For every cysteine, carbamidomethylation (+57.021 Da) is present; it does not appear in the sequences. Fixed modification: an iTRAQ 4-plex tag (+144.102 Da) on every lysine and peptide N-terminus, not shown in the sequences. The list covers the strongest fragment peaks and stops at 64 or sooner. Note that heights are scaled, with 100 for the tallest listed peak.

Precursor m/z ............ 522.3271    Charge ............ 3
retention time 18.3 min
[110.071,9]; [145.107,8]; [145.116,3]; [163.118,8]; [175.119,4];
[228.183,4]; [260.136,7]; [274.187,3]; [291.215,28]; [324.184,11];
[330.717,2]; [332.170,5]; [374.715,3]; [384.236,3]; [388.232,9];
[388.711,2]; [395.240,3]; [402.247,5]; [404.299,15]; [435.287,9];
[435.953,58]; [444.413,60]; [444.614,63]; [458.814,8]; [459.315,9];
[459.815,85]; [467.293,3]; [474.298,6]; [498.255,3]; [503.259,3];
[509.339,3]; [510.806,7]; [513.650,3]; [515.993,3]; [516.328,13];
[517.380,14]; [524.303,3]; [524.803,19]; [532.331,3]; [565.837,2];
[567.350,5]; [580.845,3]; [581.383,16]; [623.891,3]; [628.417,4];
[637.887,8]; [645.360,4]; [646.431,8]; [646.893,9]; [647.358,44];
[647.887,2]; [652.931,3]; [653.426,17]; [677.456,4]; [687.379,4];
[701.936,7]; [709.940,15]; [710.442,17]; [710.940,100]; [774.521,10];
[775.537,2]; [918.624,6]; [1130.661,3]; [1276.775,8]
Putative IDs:
* DKDKELLK: 99%
Modified residues: only the fixed ones | Theoretical neutral mass: 1563.9683 Da | Matched intensity: 42% | Backbone bonds with an ion: 7 of 7 | From protein: Ubiquitin-like domain-containing CTD phosphatase 1 (UBLCP1, Q8WVY7) | Position in protein: 279-286 | Protein's organism: Homo sapiens
Labelled peaks:
b1	260.136
y1-NH3	274.187
y1	291.215
b3 2+	324.184
y2	404.299
y7 3+	435.953
y5 2+	459.815
precursor-H2O 3+	516.328
y3	517.380
b5 2+	524.803
b2	532.331
y4-H2O	628.417
b7 2+	637.887
y4	646.431
b3	647.358
y7 2+	653.426
y5	918.624

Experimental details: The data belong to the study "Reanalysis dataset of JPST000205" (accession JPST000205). The sample was obtained from Homo sapiens. Sample details: strain: HCT116; material: cells; health: colorectal cancer; itraq mix: metastatic clone (116, 117) vs non-metastatic parent clone (114, 115). The proteins had been digested by trypsin. These spectra were measured on LTQ Orbitrap Velos.